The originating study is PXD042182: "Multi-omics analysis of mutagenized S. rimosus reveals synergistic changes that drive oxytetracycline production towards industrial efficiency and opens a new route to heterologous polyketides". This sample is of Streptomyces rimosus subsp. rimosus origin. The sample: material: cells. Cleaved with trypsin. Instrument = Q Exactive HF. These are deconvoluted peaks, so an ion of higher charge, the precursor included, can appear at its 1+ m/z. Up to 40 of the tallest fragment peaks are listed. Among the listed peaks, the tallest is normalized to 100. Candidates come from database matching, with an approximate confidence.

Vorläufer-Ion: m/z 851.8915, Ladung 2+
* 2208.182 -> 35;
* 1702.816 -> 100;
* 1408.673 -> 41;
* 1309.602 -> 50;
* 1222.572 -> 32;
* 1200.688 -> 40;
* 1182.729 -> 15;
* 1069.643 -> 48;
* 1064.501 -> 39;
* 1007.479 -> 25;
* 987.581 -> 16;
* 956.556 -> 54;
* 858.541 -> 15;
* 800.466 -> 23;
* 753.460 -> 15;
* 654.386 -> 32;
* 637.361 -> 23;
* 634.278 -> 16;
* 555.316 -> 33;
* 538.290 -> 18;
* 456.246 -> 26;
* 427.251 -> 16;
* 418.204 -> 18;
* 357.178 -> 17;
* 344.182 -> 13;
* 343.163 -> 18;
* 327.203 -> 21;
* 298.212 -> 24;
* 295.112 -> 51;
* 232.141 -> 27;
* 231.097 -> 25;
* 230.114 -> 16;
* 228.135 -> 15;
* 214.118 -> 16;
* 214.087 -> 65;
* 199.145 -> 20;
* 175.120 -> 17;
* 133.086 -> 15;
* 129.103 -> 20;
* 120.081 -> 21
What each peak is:
- 175.120: y1 +R
- 232.141: y2 +G
- 418.204: y4 +AD
- 634.278: y6 +TD
- 1007.479: y9 +PYL
- 1064.501: y10 +G
- 1222.572: y12 +GT
- 1309.602: y13 +S
- 1408.673: y14 +V
- 295.112: b2 +FM[Oxidation]
- 120.081: immonium F
Likeliest peptide: FM[Oxidation]VSGTGPYLTDADGR [99%]
Mods: oxidation on M2
Molecular formula: C73H111N19O26S
Theoretical neutral mass: 1701.7668 Da
Error: +0.9 ppm
Backbone bonds with an ion: 9 of 15
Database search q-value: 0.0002
Source protein: Glutamate-1-semialdehyde 2,1-aminomutase (hemL2, A0ABY3Z3R8)
Organism: Streptomyces rimosus
Neutral mass: 1701.768 Da
Residues the ladder does not order: F1-M2, G5-T6, P8-L10, T11-D12, A13-D14